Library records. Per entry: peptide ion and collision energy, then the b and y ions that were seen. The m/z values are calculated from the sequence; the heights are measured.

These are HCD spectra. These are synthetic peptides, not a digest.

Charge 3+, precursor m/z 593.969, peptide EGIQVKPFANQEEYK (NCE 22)
147.113	5	y1
187.071	8	b2
300.155	9	b3
310.176	11	y2
348.664	2	y5^2+
405.685	19	y6^2+
428.214	5	b4
439.219	6	y3
441.204	7	y7^2+
527.282	5	b5
563.264	21	y9^2+
568.261	20	y4
627.312	100	y10^2+
676.846	84	y11^2+
696.320	15	y5
740.875	86	y12^2+
797.417	9	y13^2+
810.363	27	y6
825.928	7	y14^2+
1028.468	2	y8
1125.521	9	y9

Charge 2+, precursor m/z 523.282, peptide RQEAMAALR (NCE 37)
175.119	100	y1
243.127	1	b4^2+
285.167	3	b2
288.203	5	y2
308.647	2	b5^2+
344.166	5	b6^2+
359.240	4	y3
379.684	1	b7^2+
414.210	10	b3
430.277	9	y4
436.226	4	b8^2+
485.247	14	b4
561.318	9	y5
616.287	22	b5
632.355	29	y6
687.324	39	b6
758.361	65	b7
761.397	29	y7
871.445	21	b8
889.456	40	y8

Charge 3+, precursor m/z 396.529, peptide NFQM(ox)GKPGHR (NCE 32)
175.119	22	y1
233.630	17	y4^2+
262.119	3	b2
312.178	5	y2
326.188	3	y6^2+
369.199	13	y3
399.706	9	y7^2+
463.735	3	y8^2+
466.252	100	y4
537.269	3	y9^2+
594.347	3	y5
651.369	16	y6
798.404	3	y7

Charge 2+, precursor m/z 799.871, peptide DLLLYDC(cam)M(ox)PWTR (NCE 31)
175.119	9	y1
229.118	100	b2
276.167	6	y2
342.202	89	b3
433.686	3	y6^2+
455.286	12	b4
462.246	2	y3
559.299	34	y4
572.731	5	y8^2+
629.273	2	y9^2+
706.334	8	y5
866.365	22	y6
981.392	47	y7
1144.455	65	y8
1257.539	28	y9
1370.623	3	y10

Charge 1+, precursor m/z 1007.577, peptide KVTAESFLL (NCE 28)
245.186	1	y2
329.218	5	b3
400.255	10	b4
529.298	32	b5
616.330	25	b6
763.398	62	b7
780.414	3	y7
876.483	100	b8
879.482	3	y8

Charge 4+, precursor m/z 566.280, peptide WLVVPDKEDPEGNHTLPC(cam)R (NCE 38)
175.119	49	y1
300.171	27	b2
392.200	10	y6^2+
399.239	9	b3
432.202	100	y3
477.732	15	y8^2+
518.244	11	y13^3+
545.286	39	y4
556.586	10	y14^3+
588.937	39	y15^3+
590.780	74	y10^2+
646.334	65	y5
648.294	17	y11^2+
712.815	12	y12^2+
776.862	19	y13^2+
783.393	23	y6
834.376	19	y14^2+
882.902	18	y15^2+
954.457	20	y8
1180.553	46	y10
1295.580	9	y11